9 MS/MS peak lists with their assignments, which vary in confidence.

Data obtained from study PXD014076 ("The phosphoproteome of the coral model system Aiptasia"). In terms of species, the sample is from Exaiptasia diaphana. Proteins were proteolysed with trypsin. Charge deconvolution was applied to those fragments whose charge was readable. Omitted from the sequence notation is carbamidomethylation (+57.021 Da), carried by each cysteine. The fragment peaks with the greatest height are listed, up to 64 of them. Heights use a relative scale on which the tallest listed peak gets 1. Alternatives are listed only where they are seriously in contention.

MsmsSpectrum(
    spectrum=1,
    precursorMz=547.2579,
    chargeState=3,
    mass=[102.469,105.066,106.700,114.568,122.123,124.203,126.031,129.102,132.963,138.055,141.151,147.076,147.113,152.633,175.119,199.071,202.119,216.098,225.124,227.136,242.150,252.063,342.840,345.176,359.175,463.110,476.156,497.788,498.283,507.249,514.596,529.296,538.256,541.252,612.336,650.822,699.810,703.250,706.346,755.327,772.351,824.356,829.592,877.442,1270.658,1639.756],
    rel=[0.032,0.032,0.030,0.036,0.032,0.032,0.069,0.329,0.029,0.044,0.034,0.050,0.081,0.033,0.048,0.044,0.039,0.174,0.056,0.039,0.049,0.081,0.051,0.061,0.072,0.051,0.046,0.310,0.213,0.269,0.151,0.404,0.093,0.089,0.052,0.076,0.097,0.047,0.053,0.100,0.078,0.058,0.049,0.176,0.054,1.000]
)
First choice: IQNHSHVNT[Phospho]PPSTK
Posterior probability: 0.90
Peak assignments: 129.10 (y1-H2O+) | 147.11 (y1+) | 225.12 (b2-NH3+) | 242.15 (b2+) | 359.18 (b6++) | 507.25 (b9-H3PO4++) | 514.60 (prec-H3PO4+++) | 529.30 (y5+) | 541.25 (prec-H2O+++) | 612.34 (y6-H3PO4+) | 650.82 (y12-H3PO4++) | 699.81 (y12++) | 755.33 (y13-NH3++) | 824.36 (y7+) | 1639.76 (prec+)

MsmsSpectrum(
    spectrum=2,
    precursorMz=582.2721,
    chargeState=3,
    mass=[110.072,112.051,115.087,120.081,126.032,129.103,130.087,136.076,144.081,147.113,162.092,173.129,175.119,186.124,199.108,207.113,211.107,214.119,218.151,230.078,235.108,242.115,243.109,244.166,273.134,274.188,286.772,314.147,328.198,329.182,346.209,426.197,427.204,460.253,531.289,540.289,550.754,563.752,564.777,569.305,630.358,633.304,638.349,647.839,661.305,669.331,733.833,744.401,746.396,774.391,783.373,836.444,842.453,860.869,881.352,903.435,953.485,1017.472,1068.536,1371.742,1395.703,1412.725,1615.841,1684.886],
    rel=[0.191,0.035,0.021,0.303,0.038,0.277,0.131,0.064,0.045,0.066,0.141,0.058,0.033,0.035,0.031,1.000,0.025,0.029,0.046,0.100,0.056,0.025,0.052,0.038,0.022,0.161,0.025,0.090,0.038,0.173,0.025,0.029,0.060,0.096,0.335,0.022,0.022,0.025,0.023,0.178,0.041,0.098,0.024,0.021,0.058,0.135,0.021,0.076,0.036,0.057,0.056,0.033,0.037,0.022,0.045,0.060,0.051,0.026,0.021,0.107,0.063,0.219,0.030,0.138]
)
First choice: SFGSRGS[Phospho]LENVANQAK
Posterior probability: 0.60
Runners-up: SFGS[Phospho]RGSLENVANQAK (prob. 0.40)
Peak assignments, taking the likeliest candidate: 120.08 (imm F) | 129.10 (y1-H2O+) | 130.09 (y1-NH3+) | 147.11 (y1+) | 186.12 (int NV-CO) | 207.11 (a2+) | 214.12 (int NV) | 218.15 (y2+) | 235.11 (b2+) | 243.11 (int NQ) | 314.15 (int ANQ) | 328.20 (y3-H2O+) | 329.18 (y3-NH3+) | 346.21 (y3+) | 460.25 (y4+) | 531.29 (y5+) | 630.36 (y6+) | 661.31 (b7-H3PO4+) | 744.40 (y7+) | 774.39 (b8-H3PO4+) | 903.44 (b9-H3PO4+) | 1017.47 (b10-H3PO4+) | 1412.73 (y14-H3PO4+)

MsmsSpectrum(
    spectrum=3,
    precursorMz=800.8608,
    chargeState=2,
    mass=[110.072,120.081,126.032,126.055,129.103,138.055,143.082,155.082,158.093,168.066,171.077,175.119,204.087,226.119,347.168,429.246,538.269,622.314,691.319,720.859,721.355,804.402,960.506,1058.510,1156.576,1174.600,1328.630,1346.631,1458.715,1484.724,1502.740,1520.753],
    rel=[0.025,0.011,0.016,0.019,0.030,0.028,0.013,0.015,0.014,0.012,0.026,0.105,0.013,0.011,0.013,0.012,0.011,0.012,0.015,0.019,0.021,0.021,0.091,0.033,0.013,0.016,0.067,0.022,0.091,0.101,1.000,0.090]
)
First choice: TSAS[Phospho]VDRLNMVGDR
Posterior probability: 0.70
Runners-up: TS[Phospho]ASVDRLNMVGDR (prob. 0.15); T[Phospho]SASVDRLNMVGDR (prob. 0.10)
Peak assignments, taking the likeliest candidate: 158.09 (y1-NH3+) | 171.08 (b2-H2O+) | 175.12 (y1+) | 347.17 (y3+) | 538.27 (y9++) | 622.31 (y11-H3PO4++) | 691.32 (y6+) | 804.40 (y7+) | 960.51 (y8+) | 1058.51 (y9-NH3+) | 1156.58 (b11-H3PO4+) | 1174.60 (y10+) | 1328.63 (b13-H3PO4+)

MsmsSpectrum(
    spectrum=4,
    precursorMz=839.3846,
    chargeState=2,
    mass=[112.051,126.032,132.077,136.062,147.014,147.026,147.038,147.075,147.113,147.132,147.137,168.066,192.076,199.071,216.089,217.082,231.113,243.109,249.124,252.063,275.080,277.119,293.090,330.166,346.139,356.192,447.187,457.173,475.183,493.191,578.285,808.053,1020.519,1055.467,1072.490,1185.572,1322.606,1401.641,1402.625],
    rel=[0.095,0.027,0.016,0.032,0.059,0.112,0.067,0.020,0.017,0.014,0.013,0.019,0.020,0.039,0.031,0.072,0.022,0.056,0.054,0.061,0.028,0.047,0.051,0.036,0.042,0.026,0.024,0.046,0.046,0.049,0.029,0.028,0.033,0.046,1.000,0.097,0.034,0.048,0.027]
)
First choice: EFSELPDQNEDLNK
Posterior probability: 0.90
Peak assignments: 147.11 (y1+) | 199.07 (int SE-H2O) | 217.08 (int SE) | 243.11 (int QN) | 249.12 (a2+) | 277.12 (b2+) | 330.17 (int SEL) | 346.14 (b3-H2O+) | 475.18 (b4-H2O+) | 493.19 (b4+) | 1055.47 (y9-NH3+) | 1072.49 (y9+) | 1185.57 (y10+) | 1401.64 (y12+)

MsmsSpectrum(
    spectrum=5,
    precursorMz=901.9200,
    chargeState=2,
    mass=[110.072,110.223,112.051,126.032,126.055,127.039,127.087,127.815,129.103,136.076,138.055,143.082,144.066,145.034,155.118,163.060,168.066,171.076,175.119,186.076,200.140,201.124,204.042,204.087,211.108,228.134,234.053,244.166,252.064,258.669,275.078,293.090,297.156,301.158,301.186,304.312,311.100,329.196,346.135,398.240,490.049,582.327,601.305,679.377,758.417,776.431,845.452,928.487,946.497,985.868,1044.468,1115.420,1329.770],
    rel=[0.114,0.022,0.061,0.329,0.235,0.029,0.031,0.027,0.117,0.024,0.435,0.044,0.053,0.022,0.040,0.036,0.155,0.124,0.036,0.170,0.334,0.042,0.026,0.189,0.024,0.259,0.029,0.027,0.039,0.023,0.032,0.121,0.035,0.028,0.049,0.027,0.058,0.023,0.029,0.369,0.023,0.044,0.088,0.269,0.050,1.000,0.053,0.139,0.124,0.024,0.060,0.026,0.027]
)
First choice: NLSSGNSVTS[Phospho]PPPSPGPK
Posterior probability: 0.98
Peak assignments: 129.10 (y1-H2O+) | 200.14 (a2+) | 201.12 (int LS) | 211.11 (b2-NH3+) | 228.13 (b2+) | 244.17 (y2+) | 297.16 (b3-H2O+) | 301.19 (y3+) | 346.14 (int SSGN) | 398.24 (y4+) | 582.33 (y6+) | 679.38 (y7+) | 758.42 (y8-H2O+) | 776.43 (y8+) | 845.45 (y9-H3PO4+) | 946.50 (y10-H3PO4+) | 1044.47 (y10+)

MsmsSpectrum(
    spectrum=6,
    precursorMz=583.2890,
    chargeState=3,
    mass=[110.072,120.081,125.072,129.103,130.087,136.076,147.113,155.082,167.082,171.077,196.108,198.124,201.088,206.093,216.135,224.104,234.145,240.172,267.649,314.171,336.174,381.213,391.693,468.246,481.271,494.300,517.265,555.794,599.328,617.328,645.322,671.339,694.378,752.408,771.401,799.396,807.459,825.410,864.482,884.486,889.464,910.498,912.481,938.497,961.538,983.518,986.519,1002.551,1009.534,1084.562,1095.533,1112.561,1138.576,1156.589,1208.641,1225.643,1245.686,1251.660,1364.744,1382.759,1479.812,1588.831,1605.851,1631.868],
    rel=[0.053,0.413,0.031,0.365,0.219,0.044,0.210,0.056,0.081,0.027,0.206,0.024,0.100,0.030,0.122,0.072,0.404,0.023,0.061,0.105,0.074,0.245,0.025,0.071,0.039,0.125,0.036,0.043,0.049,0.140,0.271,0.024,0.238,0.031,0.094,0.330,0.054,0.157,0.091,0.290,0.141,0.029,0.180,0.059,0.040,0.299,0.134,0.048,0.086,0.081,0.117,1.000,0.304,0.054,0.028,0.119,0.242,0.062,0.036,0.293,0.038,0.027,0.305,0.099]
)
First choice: TS[Phospho]PHRQPGIAEIFSK
Posterior probability: 0.75
Runners-up: T[Phospho]SPHRQPGIAEIFSK (prob. 0.20)
Peak assignments, taking the likeliest candidate: 110.07 (imm H) | 120.08 (imm F) | 129.10 (y1-H2O+) | 130.09 (y1-NH3+) | 147.11 (y1+) | 171.08 (b2-H3PO4+) | 216.14 (y2-H2O+) | 234.15 (y2+) | 314.17 (int IAE) | 381.21 (y3+) | 468.25 (int PGIAE) | 481.27 (y9++) | 494.30 (y4+) | 694.38 (y6+) | 807.46 (y7+) | 864.48 (y8+) | 961.54 (y9+) | 1156.59 (b11-H3PO4+) | 1245.69 (y11+) | 1364.74 (y12-H2O+) | 1382.76 (y12+) | 1479.81 (y13+)

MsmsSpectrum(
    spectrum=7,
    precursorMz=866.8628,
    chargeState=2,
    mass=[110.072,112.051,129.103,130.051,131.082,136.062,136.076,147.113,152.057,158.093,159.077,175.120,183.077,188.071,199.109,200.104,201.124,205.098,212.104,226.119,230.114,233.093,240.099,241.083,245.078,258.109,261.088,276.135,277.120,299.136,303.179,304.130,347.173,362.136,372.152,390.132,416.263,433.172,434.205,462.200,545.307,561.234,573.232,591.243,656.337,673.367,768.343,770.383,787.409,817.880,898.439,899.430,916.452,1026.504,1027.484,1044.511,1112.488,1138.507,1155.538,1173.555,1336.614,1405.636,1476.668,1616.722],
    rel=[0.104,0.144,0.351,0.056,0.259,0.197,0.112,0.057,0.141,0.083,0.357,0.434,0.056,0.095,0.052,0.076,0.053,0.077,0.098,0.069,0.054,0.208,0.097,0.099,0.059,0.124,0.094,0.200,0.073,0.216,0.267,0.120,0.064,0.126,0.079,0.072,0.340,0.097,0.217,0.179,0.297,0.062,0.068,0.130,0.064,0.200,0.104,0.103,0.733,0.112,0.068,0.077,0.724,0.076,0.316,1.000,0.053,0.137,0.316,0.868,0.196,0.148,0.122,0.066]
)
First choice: SAAS[Phospho]YEQENQELQR
Posterior probability: 0.99
Peak assignments: 131.08 (a2+) | 136.08 (imm Y) | 158.09 (y1-NH3+) | 159.08 (b2+) | 175.12 (y1+) | 212.10 (b3-H2O+) | 230.11 (b3+) | 240.10 (int EQ-H2O) | 258.11 (int EQ) | 299.14 (b4-H3PO4+) | 303.18 (y2+) | 372.15 (int QEN) | 416.26 (y3+) | 462.20 (b5-H3PO4+) | 545.31 (y4+) | 591.24 (b6-H3PO4+) | 656.34 (y5-NH3+) | 673.37 (y5+) | 770.38 (y6-NH3+) | 787.41 (y6+) | 817.88 (prec-H3PO4++) | 898.44 (y7-H2O+) | 899.43 (y7-NH3+) | 916.45 (y7+) | 1026.50 (y8-H2O+) | 1027.48 (y8-NH3+) | 1044.51 (y8+) | 1155.54 (y9-H2O+) | 1173.56 (y9+) | 1336.61 (y10+) | 1405.64 (y11-H3PO4+) | 1476.67 (y12-H3PO4+)

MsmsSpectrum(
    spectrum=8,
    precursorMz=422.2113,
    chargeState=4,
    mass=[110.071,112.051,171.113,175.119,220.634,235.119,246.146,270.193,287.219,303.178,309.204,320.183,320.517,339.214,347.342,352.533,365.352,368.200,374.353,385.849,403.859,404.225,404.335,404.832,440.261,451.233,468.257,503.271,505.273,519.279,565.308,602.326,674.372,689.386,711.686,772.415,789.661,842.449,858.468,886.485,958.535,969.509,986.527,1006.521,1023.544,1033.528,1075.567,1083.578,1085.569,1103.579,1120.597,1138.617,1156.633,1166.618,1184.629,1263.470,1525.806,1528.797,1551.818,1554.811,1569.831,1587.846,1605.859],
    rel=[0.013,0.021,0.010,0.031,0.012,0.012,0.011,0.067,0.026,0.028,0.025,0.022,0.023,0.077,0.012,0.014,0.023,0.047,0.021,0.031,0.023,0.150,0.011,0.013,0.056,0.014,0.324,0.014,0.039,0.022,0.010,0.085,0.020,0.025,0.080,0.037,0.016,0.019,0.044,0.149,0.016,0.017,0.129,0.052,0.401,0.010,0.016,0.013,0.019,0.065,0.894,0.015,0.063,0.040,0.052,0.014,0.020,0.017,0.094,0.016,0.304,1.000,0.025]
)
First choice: RLS[Phospho]EPHRQPTTQR
Posterior probability: 0.99
Peak assignments: 110.07 (imm H) | 175.12 (y1+) | 235.12 (int PH) | 270.19 (b2+) | 303.18 (y2+) | 339.21 (b3-H3PO4+) | 404.23 (y3+) | 468.26 (b4-H3PO4+) | 503.27 (y8-H2O++) | 505.27 (y4+) | 519.28 (int PHRQ) | 565.31 (b5-H3PO4+) | 602.33 (y5+) | 858.47 (b7-H3PO4+) | 886.49 (y7+) | 986.53 (b8-H3PO4+) | 1006.52 (y8-NH3+) | 1023.54 (y8+) | 1083.58 (b9-H3PO4+) | 1103.58 (y9-NH3+) | 1120.60 (y9+) | 1184.63 (b10-H3PO4+)

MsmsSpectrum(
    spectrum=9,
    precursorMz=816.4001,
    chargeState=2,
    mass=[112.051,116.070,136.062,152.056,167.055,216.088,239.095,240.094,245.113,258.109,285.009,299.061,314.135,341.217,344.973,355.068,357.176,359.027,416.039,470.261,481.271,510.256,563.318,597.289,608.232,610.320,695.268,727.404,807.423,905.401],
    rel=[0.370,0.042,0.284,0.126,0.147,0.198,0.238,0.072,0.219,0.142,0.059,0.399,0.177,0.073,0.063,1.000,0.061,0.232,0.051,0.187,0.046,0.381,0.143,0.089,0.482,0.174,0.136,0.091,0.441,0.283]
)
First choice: VLQEVSAPLSPVS[Phospho]PE
Posterior probability: 0.99
Peak assignments: 245.11 (y2+) | 314.14 (y3-H3PO4+) | 341.22 (b3+) | 357.18 (int QEV) | 470.26 (b4+) | 510.26 (y5-H3PO4+) | 597.29 (y6-H3PO4+) | 608.23 (y5+) | 695.27 (y6+) | 727.40 (b7+) | 807.42 (b8-NH3+) | 905.40 (y8+)